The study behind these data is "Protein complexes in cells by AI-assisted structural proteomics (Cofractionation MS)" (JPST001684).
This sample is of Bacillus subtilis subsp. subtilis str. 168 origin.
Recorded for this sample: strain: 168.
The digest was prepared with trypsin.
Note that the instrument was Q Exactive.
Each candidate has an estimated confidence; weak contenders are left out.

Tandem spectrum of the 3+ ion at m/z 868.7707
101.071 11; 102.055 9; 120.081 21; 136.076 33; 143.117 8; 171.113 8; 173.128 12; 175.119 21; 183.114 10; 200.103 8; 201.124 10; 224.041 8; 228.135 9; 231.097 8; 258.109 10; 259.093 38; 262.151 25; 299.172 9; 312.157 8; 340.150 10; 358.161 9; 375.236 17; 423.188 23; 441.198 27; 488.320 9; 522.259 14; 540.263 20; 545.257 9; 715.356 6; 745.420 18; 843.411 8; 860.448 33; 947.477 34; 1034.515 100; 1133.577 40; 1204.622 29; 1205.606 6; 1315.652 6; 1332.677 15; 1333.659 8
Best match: EEVTVSSLQEAVQAVSSDQELLSR [secure]
Modified residues: none | Elemental formula: C108H182N30O44 | Mass error: -0.9 ppm | Explained intensity: 80% | Species: Bacillus subtilis | Observed mass: 2603.290 Da
Fragment annotation: 175.119 -> y1, 262.151 -> y2, 375.236 -> y3, 488.320 -> y4, 745.420 -> y6, 860.448 -> y7, 947.477 -> y8, 1034.515 -> y9, 1133.577 -> y10, 1204.622 -> y11, 1332.677 -> y12, 259.093 -> b2, 358.161 -> b3, 1315.652 -> y12-NH3, 340.150 -> b3-H2O, 441.198 -> b4-H2O, 540.263 -> b5-H2O, 102.055 -> a1, 231.097 -> a2, 143.117 -> internal AV-CO, 171.113 -> internal AV, 173.128 -> internal VT-CO, 183.114 -> internal VT-H2O, 200.103 -> internal QA, 201.124 -> internal VT, 228.135 -> internal VQ, 258.109 -> internal QE, 299.172 -> internal AVQ, 101.071 -> imm. Q